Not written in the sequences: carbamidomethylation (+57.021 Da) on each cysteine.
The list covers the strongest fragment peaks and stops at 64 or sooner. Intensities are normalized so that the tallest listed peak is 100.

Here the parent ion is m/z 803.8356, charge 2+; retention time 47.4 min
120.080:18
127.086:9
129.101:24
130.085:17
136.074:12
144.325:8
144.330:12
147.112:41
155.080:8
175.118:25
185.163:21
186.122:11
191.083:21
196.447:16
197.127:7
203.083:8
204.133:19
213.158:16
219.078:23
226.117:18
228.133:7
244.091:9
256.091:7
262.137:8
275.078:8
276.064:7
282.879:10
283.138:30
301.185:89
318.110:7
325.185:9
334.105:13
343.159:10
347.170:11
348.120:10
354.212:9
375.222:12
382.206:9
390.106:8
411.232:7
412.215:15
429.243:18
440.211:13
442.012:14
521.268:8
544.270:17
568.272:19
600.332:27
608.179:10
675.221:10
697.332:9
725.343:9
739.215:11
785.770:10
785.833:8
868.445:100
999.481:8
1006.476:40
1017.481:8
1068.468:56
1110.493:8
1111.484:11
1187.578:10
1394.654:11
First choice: M(+15.99)ADCGGMPQVDQPGK
Probability correct: 98%
Theoretical neutral mass: 1605.6585 Da
Cleavages seen: 9 of 14
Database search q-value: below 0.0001
Stretches of unproven order: M1-A2, C4-G6, P8-V10
Annotation: {"y8": 868.445, "y3": 301.185, "y1": 147.112, "int(QPG)": 283.138, "y1-H2O": 129.101, "b2": 219.078, "a2": 191.083, "y2": 204.133, "int(PQVDQ)": 568.272, "y4": 429.243, "y1-NH3": 130.085, "y5": 544.270, "y4-NH3": 412.215, "int(PQVD)": 440.211, "b3": 334.105, "y2-H2O": 186.122, "b7": 739.215, "b6": 608.179, "b7-CH4SO": 675.221, "int(QVD)": 343.159, "int(PQV)": 325.185, "b2-CH4SO": 155.080, "int(CGG)": 275.078, "int(DCGG)": 390.106, "y9": 999.481, "y4-H2O": 411.232}

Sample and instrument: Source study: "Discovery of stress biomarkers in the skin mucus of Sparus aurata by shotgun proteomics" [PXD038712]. Sample from Sparus aurata. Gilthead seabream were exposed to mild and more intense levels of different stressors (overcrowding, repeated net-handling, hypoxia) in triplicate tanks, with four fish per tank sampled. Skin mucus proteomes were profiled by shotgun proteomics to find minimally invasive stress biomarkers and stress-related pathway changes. Conditions of this sample: material: skin mucus; treatment: hypoxia. Enzyme used for proteolysis: trypsin. Mass spectrometer used: Q Exactive.